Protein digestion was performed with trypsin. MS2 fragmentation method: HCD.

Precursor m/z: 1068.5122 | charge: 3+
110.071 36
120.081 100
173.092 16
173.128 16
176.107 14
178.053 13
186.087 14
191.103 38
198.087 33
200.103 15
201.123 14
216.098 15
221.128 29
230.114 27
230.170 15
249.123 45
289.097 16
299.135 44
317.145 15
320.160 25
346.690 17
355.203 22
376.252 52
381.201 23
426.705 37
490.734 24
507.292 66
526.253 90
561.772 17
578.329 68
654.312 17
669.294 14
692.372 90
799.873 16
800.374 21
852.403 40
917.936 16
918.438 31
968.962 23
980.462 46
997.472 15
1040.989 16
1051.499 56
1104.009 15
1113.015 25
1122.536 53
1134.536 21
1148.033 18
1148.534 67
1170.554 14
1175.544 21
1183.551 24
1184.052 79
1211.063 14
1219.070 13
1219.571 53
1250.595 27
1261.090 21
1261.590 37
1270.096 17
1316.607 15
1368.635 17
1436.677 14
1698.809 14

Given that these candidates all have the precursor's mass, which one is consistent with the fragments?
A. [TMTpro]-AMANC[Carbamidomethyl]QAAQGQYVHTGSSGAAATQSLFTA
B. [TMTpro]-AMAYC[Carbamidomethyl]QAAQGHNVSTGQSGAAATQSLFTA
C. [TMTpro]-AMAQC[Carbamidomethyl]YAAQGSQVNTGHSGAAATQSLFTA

Selected: A, [TMTpro]-AMANC[Carbamidomethyl]QAAQGQYVHTGSSGAAATQSLFTA.

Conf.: 99%
Fragment assignments: 120.081 -> F immonium, 692.372 -> b4, 578.329 -> b3, 507.292 -> b2, 1051.499 -> b7, 1122.536 -> b8, 376.252 -> b1, 980.462 -> b6, 249.123 -> internal FT, 299.135 -> internal TQS-H2O, 852.403 -> b5, 191.103 -> y2, 1261.590 -> b23-NH3 2+ iso1, 110.071 -> H immonium, 198.087 -> internal QS-H2O, 918.438 -> b14 2+ iso1, 221.128 -> internal FT-CO, 1250.595 -> b9, 230.114 -> internal TQ, 320.160 -> y3-H2O, 1183.551 -> b21 2+, 968.962 -> y20-NH3 2+, 1261.090 -> b23-NH3 2+, 1148.033 -> b20 2+, 1368.635 -> b25-NH3 2+, 173.092 -> y2-H2O, 289.097 -> internal C[Carbamidomethyl]Q, 173.128 -> internal SL-CO, 917.936 -> b14 2+, 200.103 -> internal QA, 216.098 -> internal QS, 1104.009 -> b19-NH3 2+, 317.145 -> internal TQS, 186.087 -> internal AN, 201.123 -> internal SL, 1219.070 -> b22 2+